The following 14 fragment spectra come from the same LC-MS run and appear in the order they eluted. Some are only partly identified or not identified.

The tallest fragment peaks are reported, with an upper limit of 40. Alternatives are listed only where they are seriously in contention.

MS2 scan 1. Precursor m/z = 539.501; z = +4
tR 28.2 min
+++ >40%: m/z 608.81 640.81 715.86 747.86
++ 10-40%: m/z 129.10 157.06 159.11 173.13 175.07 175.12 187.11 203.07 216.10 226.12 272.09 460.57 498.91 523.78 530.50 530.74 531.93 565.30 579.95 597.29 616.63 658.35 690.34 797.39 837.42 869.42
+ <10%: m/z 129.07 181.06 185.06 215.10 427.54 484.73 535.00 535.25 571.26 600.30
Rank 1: N(deam)SSQGSVDVSM(ox)GHSSFISRR (0.90)
Share of listed intensity explained: 83%
Source protein: Forkhead box protein K2 (FOXK2, Q01167)
Taxon: Homo sapiens
Order not fixed by the main ion series: N1-S2, S3-Q4, G5-S6, G12-R19
Marked peaks: [(159.11, "int. SV-CO"), (175.07, "a(2)"), (175.12, "y(1)"), (185.06, "b(2)-H2O"), (187.11, "int. SV"), (203.07, "b(2)"), (215.10, "int. VD"), (216.10, "int. SQ"), (272.09, "b(3)-H2O"), (427.54, "y(11) 3+"), (460.57, "y(12) 3+"), (498.91, "y(13) 3+"), (523.78, "y(9) 2+"), (531.93, "y(14) 3+"), (535.00, "p-H2O 4+"), (535.25, "p-NH3 4+"), (565.30, "y(10)-CH4SO 2+"), (579.95, "y(16) 3+"), (597.29, "y(10) 2+"), (608.81, "y(11)-CH4SO 2+"), (640.81, "y(11) 2+"), (658.35, "y(12)-CH4SO 2+"), (690.34, "y(12) 2+"), (715.86, "y(13)-CH4SO 2+"), (747.86, "y(13) 2+"), (797.39, "y(14) 2+"), (837.42, "y(16)-CH4SO 2+"), (869.42, "y(16) 2+")]

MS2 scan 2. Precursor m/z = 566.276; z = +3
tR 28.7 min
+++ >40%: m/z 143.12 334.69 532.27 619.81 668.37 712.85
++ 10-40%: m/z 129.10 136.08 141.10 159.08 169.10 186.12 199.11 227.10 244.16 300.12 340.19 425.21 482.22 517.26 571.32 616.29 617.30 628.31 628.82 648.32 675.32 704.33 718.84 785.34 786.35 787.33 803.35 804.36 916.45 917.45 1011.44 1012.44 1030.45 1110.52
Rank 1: EGSPAPLEPEPGAAQPK + a sodium ion in place of a proton (+21.982 Da) (site open) (0.40)
Marked peaks: [(129.10, "y(1)-H2O"), (159.08, "a(2)"), (244.16, "y(2)"), (334.69, "y(7) 2+"), (425.21, "int. PGAAQ"), (571.32, "y(6)"), (628.31, "y(12) 2+"), (668.37, "y(7)"), (785.34, "b(8)-H2O"), (786.35, "b(8)-H2O isotope"), (803.35, "b(8)"), (1011.44, "b(10)-H2O")]

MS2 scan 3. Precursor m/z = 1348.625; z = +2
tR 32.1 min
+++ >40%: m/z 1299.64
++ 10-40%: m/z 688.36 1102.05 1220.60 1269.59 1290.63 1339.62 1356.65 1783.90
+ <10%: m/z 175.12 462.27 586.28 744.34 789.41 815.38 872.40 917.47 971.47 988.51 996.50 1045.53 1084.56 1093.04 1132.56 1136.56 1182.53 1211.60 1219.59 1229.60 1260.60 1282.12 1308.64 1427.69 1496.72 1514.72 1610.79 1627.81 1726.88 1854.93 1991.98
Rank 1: SAPAS(ph)PNHAGVLSAHSSGAQTPESLSR (0.98)
Share of listed intensity explained: 90%
Source protein: Forkhead box protein K2 (FOXK2, Q01167)
Taxon: Homo sapiens
Order not fixed by the main ion series: S1-A2, P3-S5, P6-N7, P22-E23, S24-S26
Marked peaks: [(175.12, "y(1)"), (462.27, "y(4)"), (688.36, "y(6)"), (744.34, "b(8)-H3PO4"), (789.41, "y(7)"), (815.38, "b(9)-H3PO4"), (872.40, "b(10)-H3PO4"), (917.47, "y(8)"), (971.47, "b(11)-H3PO4"), (988.51, "y(9)"), (996.50, "y(20) 2+"), (1045.53, "y(10)"), (1084.56, "b(12)-H3PO4"), (1093.04, "y(22)-H2O 2+"), (1102.05, "y(22) 2+"), (1132.56, "y(11)"), (1136.56, "y(23)-H3PO4 2+"), (1182.53, "b(12)"), (1219.59, "y(12)"), (1220.60, "y(25)-H3PO4 2+"), (1269.59, "y(25) 2+"), (1299.64, "p-H3PO4 2+"), (1339.62, "p-H2O 2+"), (1356.65, "y(13)"), (1427.69, "y(14)"), (1496.72, "y(15)-H2O"), (1514.72, "y(15)"), (1627.81, "y(16)"), (1726.88, "y(17)"), (1783.90, "y(18)"), (1854.93, "y(19)"), (1991.98, "y(20)")]

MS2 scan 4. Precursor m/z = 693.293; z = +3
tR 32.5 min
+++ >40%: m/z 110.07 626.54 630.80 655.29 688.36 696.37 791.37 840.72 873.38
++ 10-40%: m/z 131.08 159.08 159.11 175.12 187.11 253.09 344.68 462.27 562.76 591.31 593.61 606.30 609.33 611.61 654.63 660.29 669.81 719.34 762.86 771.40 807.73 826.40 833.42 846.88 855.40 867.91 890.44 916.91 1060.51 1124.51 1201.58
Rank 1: NS(ph)SQGSVDVSM(ox)GHSSFISR (0.70) / NSS(ph)QGSVDVSM(ox)GHSSFISR (0.30)
Localization is not certain.
Source protein: Forkhead box protein K2 (FOXK2, Q01167)
Taxon: Homo sapiens
Marked peaks (first sequence): [(110.07, "imm(H)"), (175.12, "y(1)"), (562.76, "y(10) 2+"), (609.33, "y(5)"), (669.81, "y(12) 2+"), (696.37, "y(6)"), (719.34, "y(13) 2+"), (762.86, "y(14) 2+"), (791.37, "y(15) 2+"), (833.42, "y(7)"), (846.88, "y(16)-NH3 2+"), (855.40, "y(16) 2+"), (890.44, "y(8)"), (1060.51, "y(10)-CH4SO"), (1124.51, "y(10)")]

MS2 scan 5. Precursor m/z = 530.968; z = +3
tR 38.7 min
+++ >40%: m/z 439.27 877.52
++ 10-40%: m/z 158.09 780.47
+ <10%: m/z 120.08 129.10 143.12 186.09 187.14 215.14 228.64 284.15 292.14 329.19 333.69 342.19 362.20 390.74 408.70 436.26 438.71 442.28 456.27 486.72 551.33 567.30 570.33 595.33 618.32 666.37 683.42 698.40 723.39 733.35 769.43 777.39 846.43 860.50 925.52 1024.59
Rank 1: RANPQVGVAFPH(cam)IK (0.70)
Marked peaks: [(120.08, "imm(F)"), (129.10, "y(1)-H2O"), (284.15, "b(5) 2+"), (333.69, "b(6) 2+"), (342.19, "b(3)"), (362.20, "b(7) 2+"), (551.33, "y(4)"), (567.30, "b(5)"), (666.37, "b(6)"), (698.40, "y(5)"), (723.39, "b(7)"), (769.43, "y(6)"), (925.52, "y(8)"), (1024.59, "y(9)")]

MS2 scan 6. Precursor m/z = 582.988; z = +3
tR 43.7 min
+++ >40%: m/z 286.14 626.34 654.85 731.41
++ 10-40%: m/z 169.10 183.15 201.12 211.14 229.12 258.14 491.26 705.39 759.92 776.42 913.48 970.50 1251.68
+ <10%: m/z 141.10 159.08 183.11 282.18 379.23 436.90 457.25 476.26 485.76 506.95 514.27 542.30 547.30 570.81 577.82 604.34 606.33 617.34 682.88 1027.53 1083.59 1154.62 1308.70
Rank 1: VE(cam)PIPAIGHATLGTASR (0.65) / (cam)-VEPIPAIGHATLGTASR (0.10)
Localization is not certain.
Marked peaks (first sequence): [(141.10, "int. PA-CO"), (159.08, "int. GT"), (169.10, "int. PA"), (183.15, "int. PI-CO"), (211.14, "int. PI"), (258.14, "a(2)"), (282.18, "int. IPA"), (286.14, "b(2)"), (379.23, "int. PIPA"), (457.25, "y(9) 2+"), (476.26, "int. PAIGH"), (485.76, "y(10) 2+"), (491.26, "y(5)"), (542.30, "y(11) 2+"), (547.30, "int. PAIGHA"), (577.82, "y(12) 2+"), (604.34, "y(6)"), (617.34, "y(13)-H2O 2+"), (626.34, "y(13) 2+"), (682.88, "y(14) 2+"), (705.39, "y(7)"), (731.41, "y(15) 2+"), (776.42, "y(8)"), (913.48, "y(9)"), (970.50, "y(10)"), (1083.59, "y(11)"), (1154.62, "y(12)"), (1251.68, "y(13)")]

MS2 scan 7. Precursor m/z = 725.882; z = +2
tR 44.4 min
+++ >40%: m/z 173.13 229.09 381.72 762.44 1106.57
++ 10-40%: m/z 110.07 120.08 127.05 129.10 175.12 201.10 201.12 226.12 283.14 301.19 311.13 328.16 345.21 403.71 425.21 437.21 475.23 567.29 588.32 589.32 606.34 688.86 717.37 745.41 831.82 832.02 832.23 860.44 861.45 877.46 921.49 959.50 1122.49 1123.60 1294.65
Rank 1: (cam)-NGVFVDGVFQRR (0.70)
Marked peaks: [(120.08, "imm(F)"), (175.12, "y(1)"), (201.10, "a(2)"), (229.09, "b(2)"), (311.13, "b(3)-NH3"), (328.16, "b(3)"), (381.72, "y(6) 2+"), (475.23, "b(4)"), (589.32, "y(4)-NH3"), (717.37, "p-NH3 2+"), (745.41, "y(6)-NH3"), (762.44, "y(6)"), (860.44, "y(7)-NH3"), (877.46, "y(7)"), (959.50, "y(8)-NH3"), (1106.57, "y(9)-NH3"), (1123.60, "y(9)")]

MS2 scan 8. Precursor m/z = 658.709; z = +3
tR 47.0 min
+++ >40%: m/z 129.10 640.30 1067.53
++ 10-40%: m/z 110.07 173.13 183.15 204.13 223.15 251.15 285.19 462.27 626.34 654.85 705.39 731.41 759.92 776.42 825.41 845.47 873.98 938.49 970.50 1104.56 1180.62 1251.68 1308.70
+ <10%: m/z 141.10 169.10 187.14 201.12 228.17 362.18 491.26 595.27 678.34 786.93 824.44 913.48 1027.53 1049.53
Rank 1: VKVE(cam)PIPAIGHATLGTASR (0.20) / VKVEPIPAIGH(cam)ATLGTASR (0.15)
Localization is not certain.
Marked peaks (first sequence): [(110.07, "imm(H)"), (228.17, "b(2)"), (491.26, "y(5)"), (626.34, "y(13) 2+"), (705.39, "y(7)"), (731.41, "y(15) 2+"), (776.42, "y(8)"), (824.44, "y(16) 2+"), (873.98, "y(17) 2+"), (913.48, "y(9)"), (970.50, "y(10)"), (1251.68, "y(13)")]

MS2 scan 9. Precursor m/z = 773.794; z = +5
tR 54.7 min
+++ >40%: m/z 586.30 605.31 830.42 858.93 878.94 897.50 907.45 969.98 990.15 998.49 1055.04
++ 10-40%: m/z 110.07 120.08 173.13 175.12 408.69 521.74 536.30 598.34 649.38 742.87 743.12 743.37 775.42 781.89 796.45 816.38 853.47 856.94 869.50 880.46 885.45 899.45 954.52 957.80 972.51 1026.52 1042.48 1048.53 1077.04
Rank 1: RHLEIFTPPGGGGH(cam)GGAAPELPPAQPRPDAGGDFYLR (0.15) / RHLEIFTPPGGGGHGGAAPE(cam)LPPAQPRPDAGGDFYLR (0.10)
Localization is not certain.
Marked peaks (first sequence): [(110.07, "imm(H)"), (120.08, "imm(F)"), (175.12, "y(1)"), (536.30, "b(4)"), (586.30, "y(16) 3+"), (598.34, "y(4)"), (649.38, "b(5)"), (781.89, "y(14) 2+"), (796.45, "b(6)"), (830.42, "y(15) 2+"), (869.50, "a(7)"), (878.94, "y(16) 2+"), (880.46, "b(7)-NH3"), (885.45, "b(18) 2+"), (897.50, "b(7)"), (957.80, "y(29) 3+"), (990.15, "y(30) 3+"), (998.49, "b(20) 2+"), (1048.53, "y(19) 2+"), (1055.04, "b(21) 2+")]

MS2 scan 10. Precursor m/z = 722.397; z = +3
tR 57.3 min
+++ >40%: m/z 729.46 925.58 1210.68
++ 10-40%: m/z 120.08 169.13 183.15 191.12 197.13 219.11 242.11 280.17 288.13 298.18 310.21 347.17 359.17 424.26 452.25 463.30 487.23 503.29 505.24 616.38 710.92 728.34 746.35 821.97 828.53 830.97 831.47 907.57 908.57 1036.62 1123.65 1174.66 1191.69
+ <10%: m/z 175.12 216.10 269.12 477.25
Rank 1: FAQSAPGSPLS(-h2o)SQPVLITVQR (0.55) / FAQSAPGSPLSS(-h2o)QPVLITVQR (0.30)
Localization is not certain.
Source protein: Forkhead box protein K2 (FOXK2, Q01167)
Taxon: Homo sapiens
Marked peaks (first sequence): [(120.08, "imm(F)"), (169.13, "int. PV-CO"), (175.12, "y(1)"), (191.12, "a(2)"), (197.13, "int. PV"), (216.10, "int. QS"), (219.11, "b(2)"), (242.11, "int. PGS"), (280.17, "int. PLS(-h2o)"), (298.18, "int. SPL"), (310.21, "int. PVL"), (347.17, "b(3)"), (452.25, "int. PGSPL"), (463.30, "y(8) 2+"), (477.25, "a(5)"), (487.23, "b(5)-H2O"), (503.29, "y(4)"), (505.24, "b(5)"), (616.38, "y(5)"), (728.34, "b(8)-H2O"), (729.46, "y(6)"), (746.35, "b(8)"), (821.97, "y(16)-H2O 2+"), (828.53, "y(7)"), (830.97, "y(16) 2+"), (831.47, "y(16) 2+ isotope"), (907.57, "y(8)-H2O"), (908.57, "y(8)-NH3"), (925.58, "y(8)"), (1036.62, "y(9)-NH3"), (1123.65, "y(10)-NH3"), (1191.69, "y(11)-H2O")]

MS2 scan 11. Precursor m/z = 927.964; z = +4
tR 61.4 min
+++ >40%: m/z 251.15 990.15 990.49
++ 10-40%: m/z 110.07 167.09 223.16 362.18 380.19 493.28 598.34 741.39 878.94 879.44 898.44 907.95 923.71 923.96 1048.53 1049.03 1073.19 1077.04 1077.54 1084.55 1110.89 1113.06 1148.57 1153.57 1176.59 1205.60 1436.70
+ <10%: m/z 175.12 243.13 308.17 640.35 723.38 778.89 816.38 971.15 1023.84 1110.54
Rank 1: HLEIFTPPGGGGHGGAAPE(cam)LPPAQPRPDAGGDFYLR (0.25) / HLEIFTPPGGGGH(cam)GGAAPELPPAQPRPDAGGDFYLR (0.10)
Localization is not certain.
Marked peaks (first sequence): [(110.07, "imm(H)"), (175.12, "y(1)"), (223.16, "a(2)"), (243.13, "int. LE"), (251.15, "b(2)"), (362.18, "b(3)-H2O"), (380.19, "b(3)"), (493.28, "b(4)"), (598.34, "y(4)"), (640.35, "b(5)"), (723.38, "b(6)-H2O"), (741.39, "b(6)"), (778.89, "b(17) 2+"), (878.94, "y(16) 2+"), (879.44, "y(16) 2+ isotope"), (898.44, "y(8)"), (923.71, "p-NH3 4+"), (923.96, "p-NH3 4+ isotope"), (990.15, "y(30) 3+"), (990.49, "y(30) 3+ isotope"), (1023.84, "y(31) 3+"), (1077.04, "y(19) 2+"), (1077.54, "y(19) 2+ isotope"), (1153.57, "y(34) 3+"), (1176.59, "y(22) 2+")]

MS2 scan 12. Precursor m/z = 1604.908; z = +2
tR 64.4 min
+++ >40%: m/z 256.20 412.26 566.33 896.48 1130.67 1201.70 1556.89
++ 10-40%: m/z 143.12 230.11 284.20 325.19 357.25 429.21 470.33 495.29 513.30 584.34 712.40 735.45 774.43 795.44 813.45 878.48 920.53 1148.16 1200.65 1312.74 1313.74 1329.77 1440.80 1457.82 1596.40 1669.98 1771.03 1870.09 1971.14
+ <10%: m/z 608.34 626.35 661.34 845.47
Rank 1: (cam)-IIQTAQTTPVQTVTIVQQAPLGQHQLPIK (0.75)
Marked peaks: [(143.12, "a(1)"), (230.11, "int. QT"), (256.20, "a(2)"), (284.20, "b(2)"), (325.19, "int. PVQ"), (357.25, "y(3)"), (412.26, "b(3)"), (429.21, "int. QTAQ"), (470.33, "y(4)"), (495.29, "b(4)-H2O"), (513.30, "b(4)"), (566.33, "b(5)-H2O"), (584.34, "b(5)"), (626.35, "int. PVQTVT"), (661.34, "int. PLGQHQ"), (712.40, "b(6)"), (735.45, "y(6)"), (795.44, "b(7)-H2O"), (813.45, "b(7)"), (896.48, "b(8)-H2O"), (920.53, "y(8)"), (1130.67, "y(10)"), (1148.16, "y(21) 2+"), (1201.70, "y(11)"), (1312.74, "y(12)-NH3"), (1313.74, "y(12)-NH3 isotope"), (1329.77, "y(12)"), (1440.80, "y(13)-NH3"), (1457.82, "y(13)"), (1556.89, "y(14)"), (1596.40, "p-NH3 2+"), (1669.98, "y(15)"), (1771.03, "y(16)"), (1870.09, "y(17)"), (1971.14, "y(18)")]

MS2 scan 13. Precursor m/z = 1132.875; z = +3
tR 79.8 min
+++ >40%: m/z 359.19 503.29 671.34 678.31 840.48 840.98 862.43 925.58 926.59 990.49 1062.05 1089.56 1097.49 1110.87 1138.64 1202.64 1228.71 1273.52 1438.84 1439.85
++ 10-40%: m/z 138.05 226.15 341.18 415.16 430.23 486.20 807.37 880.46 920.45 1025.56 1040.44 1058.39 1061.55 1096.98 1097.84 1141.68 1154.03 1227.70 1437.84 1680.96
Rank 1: EASGGDSPKDDSKPPYSYAQLIVQAITM(ox)APDK selected as M+1 (0.70) / EASGGDSPKDDSKPPYSYAQ(deam)LIVQAITM(ox)APDK (0.05)
The 1 Da shift has two readings: isotope or deamidation.
Marked peaks (first sequence): [(341.18, "y(3)-H2O"), (359.19, "y(3)"), (430.23, "y(4)"), (671.34, "int. PKDDSK"), (678.31, "y(6)"), (862.43, "y(8)"), (990.49, "y(9)"), (1025.56, "y(10)-CH4SO"), (1061.55, "y(19) 2+"), (1062.05, "y(19) 2+ isotope"), (1089.56, "y(10)"), (1138.64, "y(11)-CH4SO"), (1154.03, "b(22) 2+"), (1202.64, "y(11)")]

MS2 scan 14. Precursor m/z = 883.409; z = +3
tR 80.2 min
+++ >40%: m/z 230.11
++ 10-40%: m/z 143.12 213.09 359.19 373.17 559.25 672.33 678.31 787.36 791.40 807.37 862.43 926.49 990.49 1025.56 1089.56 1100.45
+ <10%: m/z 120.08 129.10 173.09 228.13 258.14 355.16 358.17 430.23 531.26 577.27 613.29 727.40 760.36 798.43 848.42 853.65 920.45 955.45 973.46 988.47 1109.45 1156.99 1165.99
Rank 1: DDS(ph)KPPYSYAQ(deam)LIVQAITM(ox)APDK (0.65) / DDSKPPYS(ph)YAQLIVQAITM(ox)APDK selected as M+1 (0.10) / DDS(ph)KPPYSYAQLIVQAITM(ox)APDK selected as M+1 (0.05) / DDSKPPYSY(ph)AQLIVQAITM(ox)APDK selected as M+1 (0.05)
Source protein: Forkhead box protein K2 (FOXK2, Q01167)
Taxon: Homo sapiens
Marked peaks (first sequence): [(129.10, "y(1)-H2O"), (358.17, "int. PPY"), (359.19, "y(3)"), (430.23, "y(4)"), (559.25, "y(5)-H2O"), (577.27, "y(5)"), (678.31, "y(6)"), (727.40, "y(7)-CH4SO"), (791.40, "y(7)"), (798.43, "y(8)-CH4SO"), (862.43, "y(8)"), (926.49, "y(9)-CH4SO"), (973.46, "y(9)-NH3"), (990.49, "y(9)"), (1025.56, "y(10)-CH4SO"), (1089.56, "y(10)")]

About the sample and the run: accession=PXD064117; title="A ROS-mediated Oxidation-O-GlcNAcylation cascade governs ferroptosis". The sample comes from Homo sapiens. The sample: material: immunoprecipitated FOXK2 protein; extract: FOXK2 immunoprecipitation, S-Trap digest. Digestion of the proteins employed trypsin. Which instrument and fragmentation? Orbitrap Fusion Lumos and HCD.